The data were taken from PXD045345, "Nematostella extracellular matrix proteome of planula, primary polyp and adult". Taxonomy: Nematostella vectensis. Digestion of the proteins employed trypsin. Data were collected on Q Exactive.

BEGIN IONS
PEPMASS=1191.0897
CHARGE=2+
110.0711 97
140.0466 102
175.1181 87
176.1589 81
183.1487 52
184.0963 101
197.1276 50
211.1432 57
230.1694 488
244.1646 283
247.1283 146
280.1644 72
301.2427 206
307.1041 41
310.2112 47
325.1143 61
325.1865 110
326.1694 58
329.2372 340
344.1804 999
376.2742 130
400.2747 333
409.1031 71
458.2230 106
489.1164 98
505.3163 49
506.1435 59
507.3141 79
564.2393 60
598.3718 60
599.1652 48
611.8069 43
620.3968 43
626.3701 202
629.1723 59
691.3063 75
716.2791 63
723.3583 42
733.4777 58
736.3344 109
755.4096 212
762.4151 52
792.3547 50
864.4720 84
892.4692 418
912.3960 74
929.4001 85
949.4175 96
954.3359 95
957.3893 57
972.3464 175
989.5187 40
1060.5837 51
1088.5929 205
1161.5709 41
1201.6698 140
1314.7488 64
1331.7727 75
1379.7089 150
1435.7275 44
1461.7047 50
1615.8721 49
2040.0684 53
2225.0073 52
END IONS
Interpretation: (+229.16)-VSSC(+57.02)GNDVLESLEAGEEK(+229.16)
Certainty: 90%
Modifications: a TMT 6/10/11-plex tag on the N-terminus, carbamidomethylation on C4 and a TMT 6/10/11-plex tag on K18 | Calculated monoisotopic mass: 2380.1834 Da | Precursor error: -7.8 ppm | Cleavages seen: 6 of 17 | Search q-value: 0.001 | Source protein: Microtubule-actin cross-linking factor 1 (NEMVEDRAFT_v1g189121, A7SF35) | Position in protein: 121-138 | Taxon: Nematostella vectensis | Residues the ladder does not order: S2-D7, V8-L9, E10-E13, A14-E16
Peak annotations: 230.1694: tag ion; 301.2427: a1+; 329.2372: b1+; 376.2742: y1+; 505.3163: y2+; 762.4151: y5+; 949.4175: b7+; 1161.5709: b9+